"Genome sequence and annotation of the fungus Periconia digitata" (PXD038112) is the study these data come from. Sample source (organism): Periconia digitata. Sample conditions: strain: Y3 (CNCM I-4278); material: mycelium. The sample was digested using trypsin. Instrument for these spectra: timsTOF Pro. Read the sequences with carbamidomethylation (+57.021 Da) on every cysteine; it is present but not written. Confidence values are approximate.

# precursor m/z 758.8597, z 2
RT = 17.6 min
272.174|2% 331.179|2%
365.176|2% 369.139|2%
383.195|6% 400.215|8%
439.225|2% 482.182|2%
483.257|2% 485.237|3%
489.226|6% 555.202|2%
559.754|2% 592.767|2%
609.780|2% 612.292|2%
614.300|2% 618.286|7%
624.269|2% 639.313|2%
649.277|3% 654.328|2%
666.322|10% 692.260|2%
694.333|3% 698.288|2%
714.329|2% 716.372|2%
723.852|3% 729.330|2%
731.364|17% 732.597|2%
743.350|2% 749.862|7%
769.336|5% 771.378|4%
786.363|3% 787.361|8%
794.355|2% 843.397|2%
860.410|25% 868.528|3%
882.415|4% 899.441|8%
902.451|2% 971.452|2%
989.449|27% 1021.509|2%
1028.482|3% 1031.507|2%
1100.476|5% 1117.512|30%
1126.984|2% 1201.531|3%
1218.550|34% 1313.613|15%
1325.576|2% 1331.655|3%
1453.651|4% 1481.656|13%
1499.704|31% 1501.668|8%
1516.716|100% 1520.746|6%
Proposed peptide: ANLTQEEIEDAQR, probability 99%
Molecular formula: C61H101N19O26; Calculated monoisotopic mass: 1515.7165 Da; Precursor mass error: -7.7 ppm; Matched intensity: 70%; Protein match: PWI domain-containing protein (PDIGIT_LOCUS10801, A0A9W4XXF5); Order not fixed by the main ion series: A1-N2, D10-R13
Annotation: 383.20 (b4-NH3), 400.22 (b4), 609.78 (y10^2+), 618.29 (y5), 639.31 (b6-H2O), 666.32 (y11^2+), 714.33 (y6-NH3), 731.36 (y6), 749.86 (prec-H2O^2+), 769.34 (b7-NH3), 786.36 (b7), 860.41 (y7), 882.42 (b8-NH3), 899.44 (b8), 971.45 (y8-H2O), 989.45 (y8), 1028.48 (b9), 1100.48 (y9-NH3), 1117.51 (y9), 1201.53 (y10-NH3), 1218.55 (y10), 1313.61 (y11-H2O), 1325.58 (b12-NH3), 1331.66 (y11), 1516.72 (prec)